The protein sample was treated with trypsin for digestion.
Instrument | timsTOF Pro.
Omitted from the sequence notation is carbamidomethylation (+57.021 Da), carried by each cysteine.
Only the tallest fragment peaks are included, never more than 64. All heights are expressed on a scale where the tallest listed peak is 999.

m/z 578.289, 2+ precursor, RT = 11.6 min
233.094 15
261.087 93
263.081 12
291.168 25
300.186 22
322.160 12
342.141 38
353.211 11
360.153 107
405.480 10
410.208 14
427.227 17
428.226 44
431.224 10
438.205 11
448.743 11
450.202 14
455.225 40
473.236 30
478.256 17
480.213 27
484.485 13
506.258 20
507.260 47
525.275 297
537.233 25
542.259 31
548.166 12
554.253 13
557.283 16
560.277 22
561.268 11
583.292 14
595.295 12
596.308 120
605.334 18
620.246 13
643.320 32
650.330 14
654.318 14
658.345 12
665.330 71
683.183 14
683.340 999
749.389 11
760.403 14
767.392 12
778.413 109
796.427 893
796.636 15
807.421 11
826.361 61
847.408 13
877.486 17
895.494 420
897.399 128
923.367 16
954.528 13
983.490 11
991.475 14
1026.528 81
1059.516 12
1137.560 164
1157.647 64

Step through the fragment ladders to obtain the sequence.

The precursor has m/z 578.289 and charge 2+, which gives a neutral mass of 1154.563 Da.

The y series goes from the C-terminus, and its starting value is water plus a proton (19.018):
y 291.168: +272.150 = residues not identified by this step
y 428.226: +137.058 = H
y 525.275: +97.049 = P
y 596.308: +71.033 = A
y 683.340: +87.032 = S
y 796.427: +113.087 = L/I
y 895.494: +99.067 = V
y 1026.528: +131.034 = M
What remains between the final y ion and the whole peptide (MH+)? 129.04 = E

b ions: N-terminus first, starting mass one proton (1.007):
b2 261.087: +260.080 = a gap, perhaps E + M
b3 360.153: +99.066 = V
b4 473.236: +113.083 = L/I
b5 560.277: +87.041 = S

Putting the steps together: EMVLSAPH{272.150}. This is not a full sequence. I and L are not distinguished.

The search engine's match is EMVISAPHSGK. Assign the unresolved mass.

- SGK: calculated 272.148, observed 272.150
Peptide mass: 1154.575 Da (calculated).

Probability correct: 0.99
Assigned peaks:
233.094 a2
261.087 b2
291.168 y3
342.141 b3-H2O
360.153 b3
410.208 y4-H2O
428.226 y4
455.225 b4-H2O
473.236 b4
507.260 y5-H2O
525.275 y5
542.259 b5-H2O
560.277 b5
596.308 y6
665.330 y7-H2O
683.340 y7
778.413 y8-H2O
796.427 y8
847.408 b8-H2O
877.486 y9-H2O
895.494 y9
991.475 b10-H2O
1026.528 y10